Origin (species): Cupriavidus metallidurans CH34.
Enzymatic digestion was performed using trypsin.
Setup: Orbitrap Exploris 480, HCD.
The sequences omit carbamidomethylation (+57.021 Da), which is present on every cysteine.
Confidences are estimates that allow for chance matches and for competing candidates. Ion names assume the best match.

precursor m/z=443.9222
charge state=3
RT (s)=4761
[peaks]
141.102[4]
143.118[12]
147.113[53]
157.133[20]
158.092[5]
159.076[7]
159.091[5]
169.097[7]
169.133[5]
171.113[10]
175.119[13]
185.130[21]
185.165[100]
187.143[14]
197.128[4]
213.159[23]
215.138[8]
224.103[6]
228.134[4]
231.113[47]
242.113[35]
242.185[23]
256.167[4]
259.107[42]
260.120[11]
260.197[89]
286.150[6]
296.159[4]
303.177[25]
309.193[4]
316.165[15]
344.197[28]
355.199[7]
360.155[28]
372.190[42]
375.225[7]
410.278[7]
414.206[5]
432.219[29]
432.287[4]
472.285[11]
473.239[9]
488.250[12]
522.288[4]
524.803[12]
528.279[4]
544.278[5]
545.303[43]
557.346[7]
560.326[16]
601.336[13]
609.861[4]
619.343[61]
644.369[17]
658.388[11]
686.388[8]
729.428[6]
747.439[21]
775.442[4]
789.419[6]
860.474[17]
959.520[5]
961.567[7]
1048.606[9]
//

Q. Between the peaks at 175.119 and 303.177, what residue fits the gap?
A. Peak-to-peak difference 128.058; matches glutamine (Q), residue mass 128.059.

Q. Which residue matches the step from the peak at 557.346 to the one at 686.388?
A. The observed gap, 129.042, agrees with the residue mass of glutamate (E), 129.043.

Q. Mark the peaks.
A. {"y1 +R": 175.12, "y2 +Q": 303.18, "y3 +E": 432.22, "y4 +L": 545.30, "y5 +V": 644.37, "y10^2": 601.34, "b2 +KL": 242.19, "b4 +PA": 410.28, "b5 +F": 557.35, "b6 +E": 686.39, "y1-NH3": 158.09, "y2-NH3": 286.15, "y3-H2O": 414.21, "y4-NH3": 528.28, "b4-NH3^2": 197.13, "a6": 658.39}

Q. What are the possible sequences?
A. KLPAFEVLEQR [99%]
Another precursor seems to contribute: LVASTLKPFDLK, 3+, precursor 444.60. Ions: y1 147.11, b2 213.16, y2 260.20, y3 375.23, y5 619.34, y6 747.44, y8 961.57, y9 1048.61